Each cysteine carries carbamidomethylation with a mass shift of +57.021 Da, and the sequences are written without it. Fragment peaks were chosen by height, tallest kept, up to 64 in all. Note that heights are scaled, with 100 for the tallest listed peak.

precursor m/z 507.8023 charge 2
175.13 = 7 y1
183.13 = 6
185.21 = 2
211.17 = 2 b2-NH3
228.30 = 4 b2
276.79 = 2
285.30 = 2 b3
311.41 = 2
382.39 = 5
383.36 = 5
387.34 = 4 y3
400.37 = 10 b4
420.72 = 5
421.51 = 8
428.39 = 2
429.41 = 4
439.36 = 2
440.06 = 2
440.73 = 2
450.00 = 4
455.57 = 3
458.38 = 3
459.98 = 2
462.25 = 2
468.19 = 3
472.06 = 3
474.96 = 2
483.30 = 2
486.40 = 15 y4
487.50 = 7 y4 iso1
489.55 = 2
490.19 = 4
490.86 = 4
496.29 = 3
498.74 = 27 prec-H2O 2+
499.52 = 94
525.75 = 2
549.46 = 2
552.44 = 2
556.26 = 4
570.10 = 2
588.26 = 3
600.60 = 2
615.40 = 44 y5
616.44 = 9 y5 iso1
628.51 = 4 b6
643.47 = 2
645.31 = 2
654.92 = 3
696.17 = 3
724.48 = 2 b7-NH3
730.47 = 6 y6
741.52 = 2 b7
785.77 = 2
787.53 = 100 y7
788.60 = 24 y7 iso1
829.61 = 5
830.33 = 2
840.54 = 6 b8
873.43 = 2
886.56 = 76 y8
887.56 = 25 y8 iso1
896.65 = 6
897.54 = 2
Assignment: KVGDEVLVR [confident, 99%]
Formula: C44H79N13O14; Calculated monoisotopic mass: 1013.5869 Da; Precursor mass error: +3.1 ppm; Order not fixed by the main ion series: none

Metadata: Sample details: material: root nodule bacteroids. The digesting enzyme was trypsin. The peptide ions were fragmented by CID; the mass spectrometer was LTQ Orbitrap. Fragment masses are of low resolution, good to about 0.5 m/z.